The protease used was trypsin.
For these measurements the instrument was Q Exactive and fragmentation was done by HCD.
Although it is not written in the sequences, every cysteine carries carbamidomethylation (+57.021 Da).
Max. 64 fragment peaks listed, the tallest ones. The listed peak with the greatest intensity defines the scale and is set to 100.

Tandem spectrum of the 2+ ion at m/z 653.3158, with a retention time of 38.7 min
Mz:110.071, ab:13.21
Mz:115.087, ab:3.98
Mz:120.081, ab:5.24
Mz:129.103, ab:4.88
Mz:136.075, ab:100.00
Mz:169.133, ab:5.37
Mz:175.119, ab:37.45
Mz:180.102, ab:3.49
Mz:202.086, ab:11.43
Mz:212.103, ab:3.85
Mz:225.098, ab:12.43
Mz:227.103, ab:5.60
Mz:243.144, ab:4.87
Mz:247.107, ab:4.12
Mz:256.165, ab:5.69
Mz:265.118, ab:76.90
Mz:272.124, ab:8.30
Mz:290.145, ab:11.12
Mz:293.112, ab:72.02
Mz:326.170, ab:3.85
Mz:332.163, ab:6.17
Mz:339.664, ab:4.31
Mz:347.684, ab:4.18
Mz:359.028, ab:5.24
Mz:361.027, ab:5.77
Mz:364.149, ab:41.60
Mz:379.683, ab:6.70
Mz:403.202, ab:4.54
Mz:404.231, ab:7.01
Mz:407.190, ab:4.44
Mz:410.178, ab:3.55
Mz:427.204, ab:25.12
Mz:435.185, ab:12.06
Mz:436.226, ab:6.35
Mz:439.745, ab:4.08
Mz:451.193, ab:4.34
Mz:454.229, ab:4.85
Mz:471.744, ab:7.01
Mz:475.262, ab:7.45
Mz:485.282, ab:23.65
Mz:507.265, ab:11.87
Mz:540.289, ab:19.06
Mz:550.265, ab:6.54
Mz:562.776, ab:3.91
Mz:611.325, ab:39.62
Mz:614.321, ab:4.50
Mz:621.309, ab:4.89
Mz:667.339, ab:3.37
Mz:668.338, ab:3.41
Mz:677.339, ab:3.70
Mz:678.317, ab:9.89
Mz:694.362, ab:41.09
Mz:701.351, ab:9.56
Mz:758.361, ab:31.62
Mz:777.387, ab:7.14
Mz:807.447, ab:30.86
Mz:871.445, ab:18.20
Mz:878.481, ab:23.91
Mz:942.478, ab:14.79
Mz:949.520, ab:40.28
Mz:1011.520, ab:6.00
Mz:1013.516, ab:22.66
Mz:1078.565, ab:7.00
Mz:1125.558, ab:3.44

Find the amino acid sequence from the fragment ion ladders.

Precursor at m/z 653.3158 and 2+, hence neutral mass 1304.617 Da.

Stepping through the y ions from the C-terminus, beginning from water plus a proton (19.018):
y1 175.119: +156.101 = R
y2 290.145: +115.026 = D
y3 427.204: +137.059 = H
y4 540.289: +113.085 = L/I
y5 611.325: +71.036 = A
y6 758.361: +147.036 = M(+15.99)
y7 871.445: +113.084 = L/I
y8 942.478: +71.033 = A
y9 1013.516: +71.038 = A
Interval from the last y ion to the full peptide (MH+): 292.11 = perhaps E + Y (order unknown)

b series (read from the N-terminus; start 1.007, a proton):
b2 293.112: +292.105 = perhaps E + Y (order unknown)
b3 364.149: +71.037 = A
b4 435.185: +71.036 = A

Result: [gap 292.105]AALM[Oxidation]ALHDR, incomplete where a mass is shown. I and L are not distinguished.

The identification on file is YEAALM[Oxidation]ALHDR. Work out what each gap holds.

YE accounts for the 292.105 gap (calc. 292.106).
Whole peptide: calculated 1304.618 Da, measured 1304.617.

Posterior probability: 0.99
Marked peaks:
110.071  imm. H
136.075  imm. Y
175.119  y1
256.165  internal-AAL
265.118  a2
272.124  internal-EAA
290.145  y2
293.112  b2
332.163  internal-ALM[Oxidation]
347.684  y6-CH4SO²⁺
364.149  b3
379.683  y6²⁺
403.202  internal-AALM[Oxidation]
407.190  a4
410.178  y3-NH3
427.204  y3
435.185  b4
436.226  y7²⁺
439.745  y8-CH4SO²⁺
471.744  y8²⁺
475.262  y9-CH4SO²⁺
507.265  y9²⁺
540.289  y4
562.776  y10-H2O²⁺
611.325  y5
694.362  y6-CH4SO
758.361  y6
807.447  y7-CH4SO
871.445  y7
878.481  y8-CH4SO
942.478  y8
949.520  y9-CH4SO
1013.516  y9
1078.565  y10-CH4SO